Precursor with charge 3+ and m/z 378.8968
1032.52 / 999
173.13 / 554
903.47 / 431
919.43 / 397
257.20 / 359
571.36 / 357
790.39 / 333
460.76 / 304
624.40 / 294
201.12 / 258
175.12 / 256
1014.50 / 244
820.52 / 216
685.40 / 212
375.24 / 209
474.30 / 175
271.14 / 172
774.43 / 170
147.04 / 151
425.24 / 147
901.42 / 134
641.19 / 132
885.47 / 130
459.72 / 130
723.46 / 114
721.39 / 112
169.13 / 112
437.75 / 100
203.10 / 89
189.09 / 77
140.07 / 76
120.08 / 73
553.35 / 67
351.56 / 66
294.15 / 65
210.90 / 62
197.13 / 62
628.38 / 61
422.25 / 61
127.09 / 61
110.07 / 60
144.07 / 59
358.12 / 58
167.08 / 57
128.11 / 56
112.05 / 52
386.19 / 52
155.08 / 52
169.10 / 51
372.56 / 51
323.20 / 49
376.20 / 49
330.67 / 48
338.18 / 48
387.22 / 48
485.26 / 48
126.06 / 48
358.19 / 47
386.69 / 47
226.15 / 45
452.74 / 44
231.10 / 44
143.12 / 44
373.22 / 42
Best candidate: TVNPVAIHKR
Certainty: 99%
Other contenders: none
Modifications: none | Chemical formula: C50H87N17O13 | Precursor mass error: +1.4 ppm | Intensity explained: 20% | Bond coverage: 6 of 9 | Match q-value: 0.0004 | Neutral mass: 1133.669 Da
Ion assignments: 173.13 a2, 624.40 y5, 201.12 b2, 175.12 y1, 820.52 y7, 723.46 y6, 553.35 y4, 110.07 imm(H), 373.22 precursor-NH3 3+

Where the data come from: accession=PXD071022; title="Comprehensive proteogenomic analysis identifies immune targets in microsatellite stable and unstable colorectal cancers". Taxon: Homo sapiens. The sample: material: primary tumor tissue (colon); clinical group: colorectal adenocarcinoma; extract: HLA class I peptides (W6/32 immunoprecipitation). The peptides went into the measurement without being digested by a protease. MS instrument: Orbitrap Ascend.